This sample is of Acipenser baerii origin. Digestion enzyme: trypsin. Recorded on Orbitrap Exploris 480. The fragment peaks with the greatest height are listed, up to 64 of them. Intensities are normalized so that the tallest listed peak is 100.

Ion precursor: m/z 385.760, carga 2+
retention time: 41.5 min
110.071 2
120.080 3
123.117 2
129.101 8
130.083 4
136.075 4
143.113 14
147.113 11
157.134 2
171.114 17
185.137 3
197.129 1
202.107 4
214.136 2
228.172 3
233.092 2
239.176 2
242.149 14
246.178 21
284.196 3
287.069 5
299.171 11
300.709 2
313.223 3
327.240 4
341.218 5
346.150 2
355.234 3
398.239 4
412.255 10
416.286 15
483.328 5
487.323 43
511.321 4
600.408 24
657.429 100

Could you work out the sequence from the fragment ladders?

For precursor m/z 385.760 and charge 2+: neutral mass 769.505 Da.

The y-ion series, read from the C-terminus, with a start of 19.018 (water plus a proton):
y1 147.113: +128.095 = K
y2 246.178: +99.065 = V
y4 416.286: +170.108 = a gap that could be A + V, or G + L/I
y5 487.323: +71.037 = A
y6 600.408: +113.085 = L/I
y7 657.429: +57.021 = G
Gap between the last y ion and the whole peptide (MH+): 113.08 = L/I

b ladder, read from the N-terminal end, beginning with a proton (1.007):
b2 171.114: +170.107 = a gap that could be A + V, or G + L/I
b3 284.196: +113.082 = L/I
b4 355.234: +71.038 = A
b5 412.255: +57.021 = G
Step from the last b ion to MH+ less water: 340.25 = a gap, not read here

Given the precursor mass, the b ion at 412.255 and the y ion at 246.178 break bonds that are 113.09 apart: L/I

The peptide in the match is LGIAGIVK, at 769.506 Da by calculation. Note that the steps do not separate L from I.

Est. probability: 99%
Explained peaks: 129.101 [y1-H2O], 147.113 [y1], 171.114 [b2], 228.172 [y2-H2O], 242.149 [int(GIA)], 246.178 [y2], 284.196 [b3], 299.171 [int(GIAG)], 300.709 [y6++], 327.240 [a4], 341.218 [int(AGIV)], 355.234 [b4], 412.255 [b5], 416.286 [y4], 487.323 [y5], 600.408 [y6], 657.429 [y7]